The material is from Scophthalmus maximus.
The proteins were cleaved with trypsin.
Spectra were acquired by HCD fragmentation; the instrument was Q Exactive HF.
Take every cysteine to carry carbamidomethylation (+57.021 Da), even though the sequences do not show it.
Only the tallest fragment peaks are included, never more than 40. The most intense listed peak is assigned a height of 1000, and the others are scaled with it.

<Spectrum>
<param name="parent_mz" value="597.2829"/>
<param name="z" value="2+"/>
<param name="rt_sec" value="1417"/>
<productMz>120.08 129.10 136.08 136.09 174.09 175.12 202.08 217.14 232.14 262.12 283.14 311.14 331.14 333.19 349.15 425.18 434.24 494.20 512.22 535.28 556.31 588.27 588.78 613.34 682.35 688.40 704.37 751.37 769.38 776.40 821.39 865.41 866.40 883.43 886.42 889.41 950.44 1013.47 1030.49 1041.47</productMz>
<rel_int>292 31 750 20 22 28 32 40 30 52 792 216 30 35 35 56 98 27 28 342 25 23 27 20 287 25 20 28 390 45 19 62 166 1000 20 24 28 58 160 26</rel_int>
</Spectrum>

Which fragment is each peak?
175.12	y1 +R
232.14	y2 +G
333.19	y3 +T
434.24	y4 +T
535.28	y5 +T
682.35	y6 +F
769.38	y7 +S
883.43	y8 +N
1030.49	y9 +F
311.14	b2 +YF
425.18	b3 +N
512.22	b4 +S
751.37	y7-18
865.41	y8-18
866.40	y8-17
1013.47	y9-17
494.20	b4-18
283.14	a2
588.27	parent-18^2
174.09	internal NS-28
202.08	internal NS
262.12	internal FN
331.14	internal FNS-18
349.15	internal FNS
120.08	immonium F
136.08	immonium Y

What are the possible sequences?
  YFNSFTTTGR [99%]

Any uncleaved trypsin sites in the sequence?
No missed sites.